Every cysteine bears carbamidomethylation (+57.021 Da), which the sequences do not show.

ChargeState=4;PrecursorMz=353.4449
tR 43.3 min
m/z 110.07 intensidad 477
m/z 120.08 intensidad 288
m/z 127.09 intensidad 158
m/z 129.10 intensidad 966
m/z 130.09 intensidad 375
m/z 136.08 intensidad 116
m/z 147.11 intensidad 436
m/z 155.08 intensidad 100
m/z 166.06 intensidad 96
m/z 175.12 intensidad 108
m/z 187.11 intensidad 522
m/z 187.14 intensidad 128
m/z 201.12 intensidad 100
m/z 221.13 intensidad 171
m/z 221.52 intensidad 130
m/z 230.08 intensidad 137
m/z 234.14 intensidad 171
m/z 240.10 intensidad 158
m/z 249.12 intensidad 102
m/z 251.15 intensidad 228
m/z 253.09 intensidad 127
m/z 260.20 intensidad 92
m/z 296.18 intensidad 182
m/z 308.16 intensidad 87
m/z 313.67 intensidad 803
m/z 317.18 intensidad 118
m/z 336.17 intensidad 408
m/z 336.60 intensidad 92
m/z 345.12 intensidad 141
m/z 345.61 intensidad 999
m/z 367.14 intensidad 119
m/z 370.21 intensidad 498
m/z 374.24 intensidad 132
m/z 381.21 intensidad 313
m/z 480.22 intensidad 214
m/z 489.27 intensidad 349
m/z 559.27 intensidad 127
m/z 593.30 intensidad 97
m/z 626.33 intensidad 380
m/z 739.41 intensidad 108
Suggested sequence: DVKDTILHDNLK
Probability: 0.99
Formula: C61H103N17O21; Theoretical neutral mass: 1409.7514 Da; Precursor mass error: -0.7 ppm; Intensity explained: 59%; Cleavages seen: 7 of 11; Protein match: Guanine nucleotide-binding protein subunit alpha-13 (GNA13, Q14344)
Assigned peaks:
  110.07 imm(H)
  129.10 y1-H2O
  130.09 y1-NH3
  147.11 y1
  187.11 a2
  230.08 internal-DN
  251.15 internal-LH
  253.09 internal-HD
  260.20 y2
  313.67 y5++
  367.14 internal-HDN
  370.21 y6++
  374.24 y3
  480.22 internal-LHDN
  489.27 y4
  559.27 b5
  626.33 y5
  739.41 y6

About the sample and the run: Source species: Homo sapiens. The proteins were cleaved with trypsin. MS/MS fragmentation: HCD.